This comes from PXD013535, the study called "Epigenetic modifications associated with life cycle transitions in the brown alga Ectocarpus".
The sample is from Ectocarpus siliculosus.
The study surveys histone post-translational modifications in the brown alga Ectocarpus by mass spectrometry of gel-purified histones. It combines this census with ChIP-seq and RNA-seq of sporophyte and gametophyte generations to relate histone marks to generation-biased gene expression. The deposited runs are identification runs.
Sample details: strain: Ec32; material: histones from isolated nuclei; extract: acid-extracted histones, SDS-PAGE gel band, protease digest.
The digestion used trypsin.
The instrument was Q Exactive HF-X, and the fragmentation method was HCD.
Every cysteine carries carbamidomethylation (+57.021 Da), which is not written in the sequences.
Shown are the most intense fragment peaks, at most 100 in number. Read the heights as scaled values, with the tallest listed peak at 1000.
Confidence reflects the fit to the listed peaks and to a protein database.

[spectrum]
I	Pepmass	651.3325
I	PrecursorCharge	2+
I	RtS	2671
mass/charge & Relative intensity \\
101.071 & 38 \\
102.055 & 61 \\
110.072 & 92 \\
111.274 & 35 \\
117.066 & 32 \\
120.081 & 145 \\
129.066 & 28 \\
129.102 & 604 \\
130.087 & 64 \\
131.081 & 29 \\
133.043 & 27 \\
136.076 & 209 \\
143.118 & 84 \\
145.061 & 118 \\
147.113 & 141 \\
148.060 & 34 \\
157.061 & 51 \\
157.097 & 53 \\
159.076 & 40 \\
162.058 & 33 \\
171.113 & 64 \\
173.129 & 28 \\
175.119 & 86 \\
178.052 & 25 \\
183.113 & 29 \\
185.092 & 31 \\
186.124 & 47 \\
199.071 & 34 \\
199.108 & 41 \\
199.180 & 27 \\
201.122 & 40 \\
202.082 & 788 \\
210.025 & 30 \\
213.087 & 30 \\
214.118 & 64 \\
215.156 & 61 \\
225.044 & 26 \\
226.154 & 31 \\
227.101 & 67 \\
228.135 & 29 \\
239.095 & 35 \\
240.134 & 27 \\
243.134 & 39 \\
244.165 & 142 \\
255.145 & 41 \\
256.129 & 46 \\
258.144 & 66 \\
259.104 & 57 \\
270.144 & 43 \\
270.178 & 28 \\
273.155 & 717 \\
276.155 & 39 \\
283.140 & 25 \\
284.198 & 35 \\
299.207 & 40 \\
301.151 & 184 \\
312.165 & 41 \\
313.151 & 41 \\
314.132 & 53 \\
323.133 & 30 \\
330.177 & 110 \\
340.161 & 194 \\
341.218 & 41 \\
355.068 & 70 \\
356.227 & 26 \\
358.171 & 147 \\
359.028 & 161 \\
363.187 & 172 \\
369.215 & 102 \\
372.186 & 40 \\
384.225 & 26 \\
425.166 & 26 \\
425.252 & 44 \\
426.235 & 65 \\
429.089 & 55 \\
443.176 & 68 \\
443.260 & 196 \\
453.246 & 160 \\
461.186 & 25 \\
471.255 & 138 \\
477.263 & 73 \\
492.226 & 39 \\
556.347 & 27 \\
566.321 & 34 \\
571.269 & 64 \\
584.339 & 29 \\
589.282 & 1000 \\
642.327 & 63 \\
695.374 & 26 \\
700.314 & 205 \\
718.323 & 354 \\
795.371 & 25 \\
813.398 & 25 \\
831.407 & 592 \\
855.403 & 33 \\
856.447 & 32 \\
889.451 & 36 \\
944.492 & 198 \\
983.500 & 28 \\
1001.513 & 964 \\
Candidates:
1. SGGVGLIEPESEK (confident)
PTMs: none
Chemical formula: C55H92N14O22
Calculated mass: 1300.6511 Da
Error: -0.5 ppm
Share of listed intensity explained: 74%
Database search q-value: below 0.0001
Protein: Ribosomal protein rpS22, plastidal (rps22, D8LG85)
Position in protein: 257-269
Protein's organism: Ectocarpus siliculosus
Observed mass: 1300.650 Da
Peak identities:
* 102.055 = imm. E
* 117.066 = a2
* 129.102 = y1-18
* 130.087 = y1-17
* 143.118 = internal GL-28
* 145.061 = b2
* 147.113 = y1
* 157.097 = internal GV
* 171.113 = internal GL
* 199.108 = internal EP-28
* 202.082 = b3
* 214.118 = internal GGV
* 227.101 = internal EP
* 243.134 = internal IE
* 258.144 = y2-18
* 273.155 = a4
* 276.155 = y2
* 283.140 = b4-18
* 284.198 = internal GLI
* 301.151 = b4
* 314.132 = internal PES
* 330.177 = a5
* 340.161 = b5-18
* 358.171 = b5
* 363.187 = y3
* 443.176 = internal EPES
* 443.260 = a6
* 453.246 = b6-18
* 471.255 = b6
* 492.226 = y4
* 556.347 = a7
* 571.269 = y5-18
* 584.339 = b7
* 589.282 = y5
* 642.327 = p-18^2
* 695.374 = b8-18
* 700.314 = y6-18
* 718.323 = y6
* 813.398 = y7-18
* 831.407 = y7
* 944.492 = y8
* 983.500 = y9-18
* 1001.513 = y9